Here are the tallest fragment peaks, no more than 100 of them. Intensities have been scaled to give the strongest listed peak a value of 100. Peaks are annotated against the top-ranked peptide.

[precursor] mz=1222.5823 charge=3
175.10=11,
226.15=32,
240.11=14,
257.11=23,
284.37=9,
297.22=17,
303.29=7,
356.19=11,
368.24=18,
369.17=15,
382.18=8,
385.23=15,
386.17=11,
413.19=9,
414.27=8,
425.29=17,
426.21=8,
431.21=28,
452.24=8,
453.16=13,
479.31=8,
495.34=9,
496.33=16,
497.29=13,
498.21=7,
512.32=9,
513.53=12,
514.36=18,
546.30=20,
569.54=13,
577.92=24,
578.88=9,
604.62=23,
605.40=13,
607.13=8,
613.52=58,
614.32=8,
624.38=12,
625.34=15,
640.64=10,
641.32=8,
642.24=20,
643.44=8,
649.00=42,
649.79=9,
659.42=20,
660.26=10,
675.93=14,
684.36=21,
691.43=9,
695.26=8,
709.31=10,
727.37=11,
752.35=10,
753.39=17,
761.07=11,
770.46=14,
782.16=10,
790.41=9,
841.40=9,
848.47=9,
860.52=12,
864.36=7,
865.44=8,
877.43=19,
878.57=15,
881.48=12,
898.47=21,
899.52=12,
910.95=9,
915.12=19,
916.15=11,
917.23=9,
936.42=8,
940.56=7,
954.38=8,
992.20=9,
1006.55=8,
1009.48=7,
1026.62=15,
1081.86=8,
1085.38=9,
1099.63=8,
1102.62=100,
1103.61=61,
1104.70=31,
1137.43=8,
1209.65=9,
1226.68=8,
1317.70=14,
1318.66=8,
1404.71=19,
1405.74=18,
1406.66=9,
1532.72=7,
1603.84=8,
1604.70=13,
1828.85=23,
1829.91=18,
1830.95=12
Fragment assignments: y9 1102.62, y9 M+1 1103.61, b10++ 613.52, b11++ 649.00, y3 431.21, y16 1828.85, b7 898.47, y5 659.42, y4 546.30, b5 642.24, y7 877.43, y12 1404.71, y16++ 915.12, y12 M+1 1405.74, b3-H2O 368.24, y16 M+1 1829.91, b4 514.36, b6-NH3 753.39, b4-H2O 496.33, b5-NH3 625.34, b8 1026.62, y11 1317.70, b2-H2O 240.11, b6 770.46, b5-H2O 624.38, b7 M+1 899.52, y1 175.10, y5 M+1 660.26, b6-H2O 752.35, b24-H2O++ 1209.65, y6 790.41, y11 M+1 1318.66, b9-NH3 1137.43, y14 1603.84, y2 303.29, y13 1532.72, b8-NH3 1009.48
Hits:
  QEQQQQQQQAAAVAAASAPQAQSSQPQSMLDQQR - 99%
Elemental formula: C147H241N51O57S; Calculated mass: 3664.7248 Da; Precursor mass error: +0.1 ppm; Intensity explained: 51%; Bonds covered: 20 of 33; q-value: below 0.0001; Protein: Bromodomain-containing protein 4 (Brd4, Q9ESU6); Stretches of unproven order: Q1-Q4, Q9-A10, A12-A18, P19-Q20, S24-Q25, P26-Q27

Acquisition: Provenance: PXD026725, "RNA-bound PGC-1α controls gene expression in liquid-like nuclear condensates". Taxon: Mus musculus. Protein cleavage by trypsin. The fragment scans are low resolution (about ±0.5 m/z).